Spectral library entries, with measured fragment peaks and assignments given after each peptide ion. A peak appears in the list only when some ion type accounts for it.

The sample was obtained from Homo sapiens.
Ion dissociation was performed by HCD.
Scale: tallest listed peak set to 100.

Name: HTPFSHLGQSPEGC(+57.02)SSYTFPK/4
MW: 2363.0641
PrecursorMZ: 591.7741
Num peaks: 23
110.072 72 H immonium
120.081 58 F immonium
129.103 45 y(1)-H2O
130.087 17 y(1)-NH3
133.043 30 C(cam) immonium
136.076 45 Y immonium
147.113 40 y(1)
211.120 15 a(2)
226.156 16 y(2)-H2O
227.103 19 internal PE
239.114 88 b(2)
244.166 100 y(2)
284.125 15 internal PEG
354.168 13 b(6)++
391.236 20 y(3)
492.283 23 y(4)
503.248 20 b(9)++
537.760 59 b(10)-H2O++
546.766 46 b(10)++
655.347 21 y(5)
742.381 24 y(6)
829.411 36 y(7)
1046.459 12 y(9)
Reliability: 99%

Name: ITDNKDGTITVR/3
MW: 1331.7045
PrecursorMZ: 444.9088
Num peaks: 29
158.093 6 y(1)-NH3
173.129 7 internal TV-CO
175.119 35 y(1)
187.144 21 a(2)
189.087 11 internal TD-CO
201.124 6 internal TV
215.139 11 b(2)
217.082 19 internal TD
243.145 9 internal NK
257.161 5 y(2)-NH3
274.188 7 y(2)
358.173 6 internal DNK
358.209 5 y(3)-NH3
375.235 29 y(3)
488.320 17 y(4)
493.768 4 y(9)-NH3++
502.281 7 y(9)++
551.282 6 y(10)-NH3++
559.794 6 y(10)++
589.367 10 y(5)
601.806 5 y(11)-NH3++
610.318 5 y(11)++
628.379 4 y(6)-H2O
646.389 71 y(6)
743.406 10 y(7)-H2O
761.416 100 y(7)
889.512 17 y(8)
986.528 4 y(9)-NH3
1003.554 9 y(9)
Reliability: 99%

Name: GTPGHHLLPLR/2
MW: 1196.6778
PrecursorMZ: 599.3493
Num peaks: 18
110.072 20 H immonium
175.120 14 y(1)
238.120 6 b(3)-H2O
292.142 11 internal PGH
368.230 6 y(3)-NH3
374.746 8 y(6)++
385.258 27 y(3)
432.202 16 b(5)-H2O
443.275 19 y(7)++
498.341 20 y(4)
520.314 80 y(9)++
590.344 100 prec-H2O++
611.425 36 y(5)
682.339 6 b(7)-H2O
748.486 51 y(6)
795.422 8 b(8)-H2O
885.544 8 y(7)
942.565 15 y(8)
Reliability: 99%

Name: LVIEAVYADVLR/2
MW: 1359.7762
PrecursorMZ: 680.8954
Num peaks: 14
136.076 18 Y immonium
175.119 28 y(1)
185.165 100 a(2)
213.159 79 b(2)
215.139 24 internal IE-CO
243.133 66 internal IE
314.171 27 internal IEA
387.273 49 y(3)
573.337 24 y(5)
736.393 86 y(6)
835.464 71 y(7)
906.504 88 y(8)
1035.529 24 y(9)
1148.610 19 y(10)
Reliability: 99%

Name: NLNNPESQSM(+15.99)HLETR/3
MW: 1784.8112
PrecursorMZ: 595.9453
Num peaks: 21
102.055 13 E immonium
110.072 11 H immonium
175.119 27 y(1)
199.107 11 internal PE-CO
200.139 100 a(2)
211.107 9 b(2)-NH3
227.102 13 internal PE
228.134 39 b(2)
229.093 14 internal NN
276.167 31 y(2)
342.177 11 b(3)
405.209 14 y(3)
518.293 12 y(4)
552.759 14 y(9)++
617.284 9 y(10)++
633.808 24 y(11)-CH4SO++
665.806 47 y(11)++
825.420 8 y(7)-CH4SO
889.420 9 y(7)
1040.516 12 y(9)-CH4SO
1104.509 12 y(9)
Reliability: 99%